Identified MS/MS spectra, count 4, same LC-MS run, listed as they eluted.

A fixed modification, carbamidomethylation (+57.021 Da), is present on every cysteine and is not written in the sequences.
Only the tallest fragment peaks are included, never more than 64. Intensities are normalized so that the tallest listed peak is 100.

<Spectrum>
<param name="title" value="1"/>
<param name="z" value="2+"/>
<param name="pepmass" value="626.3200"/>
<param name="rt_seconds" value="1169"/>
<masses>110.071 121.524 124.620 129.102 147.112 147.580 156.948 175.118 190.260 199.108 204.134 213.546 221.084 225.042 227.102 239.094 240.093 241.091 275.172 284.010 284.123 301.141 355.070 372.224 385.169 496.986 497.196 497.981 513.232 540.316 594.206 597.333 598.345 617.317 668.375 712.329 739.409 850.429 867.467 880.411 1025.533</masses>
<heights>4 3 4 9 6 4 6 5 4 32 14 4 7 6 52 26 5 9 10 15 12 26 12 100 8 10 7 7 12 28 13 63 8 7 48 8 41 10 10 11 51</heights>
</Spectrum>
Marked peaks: {"147.11": "y1+", "204.13": "y2+", "275.17": "y3+", "372.22": "y4+", "540.32": "y6+", "597.33": "y7+", "668.38": "y8+", "739.41": "y9+", "867.47": "y10+", "1025.53": "y12+", "227.10": "b2+", "284.12": "b3+", "385.17": "b4+", "513.23": "b5+", "712.33": "b8+", "880.41": "b10+", "129.10": "y1-H2O+", "850.43": "y10-NH3+", "199.11": "a2+", "617.32": "prec-H2O++"}
Proposed peptide: PEGTQAAGPAPAGK
Confidence: confident, 99%

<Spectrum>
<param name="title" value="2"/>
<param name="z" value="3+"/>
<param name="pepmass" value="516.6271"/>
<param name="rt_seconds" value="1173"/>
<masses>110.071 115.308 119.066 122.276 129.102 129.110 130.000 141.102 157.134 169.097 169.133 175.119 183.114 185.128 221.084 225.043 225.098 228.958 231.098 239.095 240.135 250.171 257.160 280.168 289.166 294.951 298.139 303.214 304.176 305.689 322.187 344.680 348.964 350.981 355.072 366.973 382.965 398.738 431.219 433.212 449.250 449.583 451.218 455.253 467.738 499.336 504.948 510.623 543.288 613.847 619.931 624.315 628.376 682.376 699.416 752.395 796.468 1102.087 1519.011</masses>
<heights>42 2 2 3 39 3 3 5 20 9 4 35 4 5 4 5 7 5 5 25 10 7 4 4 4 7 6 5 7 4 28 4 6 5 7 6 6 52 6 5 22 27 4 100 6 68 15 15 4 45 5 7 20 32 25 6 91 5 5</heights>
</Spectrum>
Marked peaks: {"175.12": "y1+", "303.21": "y2+", "499.34": "y4+", "250.17": "y4++", "628.38": "y5+", "699.42": "y6+", "796.47": "y7+", "398.74": "y7++", "613.85": "y11++", "682.38": "y12++", "455.25": "y12+++", "185.13": "b2+", "322.19": "b3+", "624.32": "b6+", "305.69": "y5-H2O++", "304.18": "b3-H2O+", "157.13": "a2+", "510.62": "prec-H2O+++", "141.10": "int(PA-CO)", "169.10": "int(PA)", "225.10": "int(HS)", "257.16": "int(QK)", "298.14": "int(PAE)", "110.07": "immonium H"}
Proposed peptide: ALHSSQKPAEPVKR
Confidence: confident, 99%

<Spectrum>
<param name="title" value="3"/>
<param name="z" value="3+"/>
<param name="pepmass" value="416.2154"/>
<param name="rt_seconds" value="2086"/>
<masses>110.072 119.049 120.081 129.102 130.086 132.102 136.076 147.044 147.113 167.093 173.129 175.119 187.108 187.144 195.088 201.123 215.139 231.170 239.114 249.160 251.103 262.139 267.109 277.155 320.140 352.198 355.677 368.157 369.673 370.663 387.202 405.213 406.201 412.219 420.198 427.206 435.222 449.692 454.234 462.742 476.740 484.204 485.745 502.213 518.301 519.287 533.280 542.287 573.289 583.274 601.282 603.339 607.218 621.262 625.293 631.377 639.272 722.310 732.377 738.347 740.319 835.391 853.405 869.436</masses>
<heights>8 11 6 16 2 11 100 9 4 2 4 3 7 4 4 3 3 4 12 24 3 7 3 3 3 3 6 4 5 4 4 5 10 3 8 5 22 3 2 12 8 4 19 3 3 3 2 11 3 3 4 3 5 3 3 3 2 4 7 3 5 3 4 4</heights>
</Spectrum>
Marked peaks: {"132.10": "y1+", "231.17": "y2+", "603.34": "y5+", "732.38": "y6+", "869.44": "y7+", "435.22": "y7++", "485.75": "y8++", "542.29": "y9++", "277.16": "b2+", "476.74": "y8-H2O++", "533.28": "y9-H2O++", "249.16": "a2+", "187.14": "int(LT-CO)", "215.14": "int(LT)", "239.11": "int(TH)", "267.11": "int(HE)", "352.20": "int(LTH)", "368.16": "int(THE)", "502.21": "int(EEKD)", "110.07": "immonium H", "136.08": "immonium Y"}
Proposed peptide: YLTHEEKDVL
Confidence: confident, 99%

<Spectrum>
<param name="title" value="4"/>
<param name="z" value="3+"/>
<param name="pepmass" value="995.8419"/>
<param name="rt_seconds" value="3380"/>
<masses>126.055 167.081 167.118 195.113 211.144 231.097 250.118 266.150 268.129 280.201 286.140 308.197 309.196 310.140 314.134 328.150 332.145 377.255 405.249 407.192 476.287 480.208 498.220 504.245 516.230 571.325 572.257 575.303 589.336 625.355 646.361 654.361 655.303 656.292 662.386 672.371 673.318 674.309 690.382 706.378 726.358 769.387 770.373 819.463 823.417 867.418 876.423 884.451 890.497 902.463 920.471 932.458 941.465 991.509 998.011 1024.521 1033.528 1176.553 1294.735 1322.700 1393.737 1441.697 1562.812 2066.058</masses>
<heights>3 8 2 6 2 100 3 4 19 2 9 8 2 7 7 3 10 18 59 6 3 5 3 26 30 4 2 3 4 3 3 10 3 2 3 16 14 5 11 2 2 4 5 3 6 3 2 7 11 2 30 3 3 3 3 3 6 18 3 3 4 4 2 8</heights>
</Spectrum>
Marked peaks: {"231.10": "y2+", "332.15": "y3+", "516.23": "y5+", "726.36": "y7+", "823.42": "y8+", "920.47": "y9+", "991.51": "y10+", "673.32": "b6+", "770.37": "b7+", "867.42": "b8+", "1176.55": "b11+", "1441.70": "b14+", "941.47": "b18++", "998.01": "b19++", "2066.06": "b20+", "1033.53": "b20++", "314.13": "y3-H2O+", "498.22": "y5-H2O+", "902.46": "y9-H2O+", "655.30": "b6-H2O+", "656.29": "b6-NH3+", "328.15": "b6-H2O++", "876.42": "b17-NH3++", "932.46": "b18-H2O++", "1024.52": "b20-H2O++", "167.12": "int(PP-CO)", "195.11": "int(PP)", "211.14": "int(PL)", "266.15": "int(PPA)", "268.13": "int(PST-H2O)", "286.14": "int(PST)", "308.20": "int(PPL)", "310.14": "int(PPD)", "405.25": "int(PPPL)", "407.19": "int(PPPD)", "504.25": "int(PPPPD)", "589.34": "int(PPPLPS)", "625.36": "int(PETLLA)"}
Proposed peptide: KQDAETPPPPDPPAPETLLAPPPLPSTPD
Confidence: confident, 99%

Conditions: The sample analysed here came from Homo sapiens. Fragmentation = HCD.